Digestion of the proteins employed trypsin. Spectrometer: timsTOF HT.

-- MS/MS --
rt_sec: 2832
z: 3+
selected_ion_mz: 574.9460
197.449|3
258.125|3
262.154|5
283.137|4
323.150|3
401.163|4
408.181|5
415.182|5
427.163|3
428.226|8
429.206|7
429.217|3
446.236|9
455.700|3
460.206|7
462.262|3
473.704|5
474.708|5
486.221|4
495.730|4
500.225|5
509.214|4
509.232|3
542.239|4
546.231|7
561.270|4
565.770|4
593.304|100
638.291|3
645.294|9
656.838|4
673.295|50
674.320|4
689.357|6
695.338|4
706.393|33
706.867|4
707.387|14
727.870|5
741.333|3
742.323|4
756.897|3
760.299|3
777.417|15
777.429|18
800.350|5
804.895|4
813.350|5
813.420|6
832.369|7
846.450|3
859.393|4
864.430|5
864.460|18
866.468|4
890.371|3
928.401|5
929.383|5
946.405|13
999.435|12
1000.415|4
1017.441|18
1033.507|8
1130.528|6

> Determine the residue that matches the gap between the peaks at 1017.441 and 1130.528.
Difference 113.087, in line with leucine or isoleucine (L/I) (residue mass 113.084).

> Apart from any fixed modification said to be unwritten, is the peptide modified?
No, nothing to report.

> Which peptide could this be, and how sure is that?
1. SSDHFVWSAIFQGNK 0.99

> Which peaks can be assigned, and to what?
[(427.163, "b4"), (428.226, "y4-H2O"), (429.206, "y4-NH3"), (446.236, "y4"), (473.704, "b8^2+"), (500.225, "b9-H2O^2+"), (509.232, "b9^2+"), (565.770, "b10^2+"), (593.304, "y5"), (673.295, "b6"), (689.357, "y6-NH3"), (706.393, "y6"), (777.429, "y7"), (846.450, "y8-H2O"), (864.460, "y8"), (928.401, "b8-H2O"), (946.405, "b8"), (999.435, "b9-H2O"), (1017.441, "b9"), (1033.507, "y9-NH3"), (1130.528, "b10")]

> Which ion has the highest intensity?
It is y5 at m/z 593.304: the last 5 residues (FQGNK), charge 1+.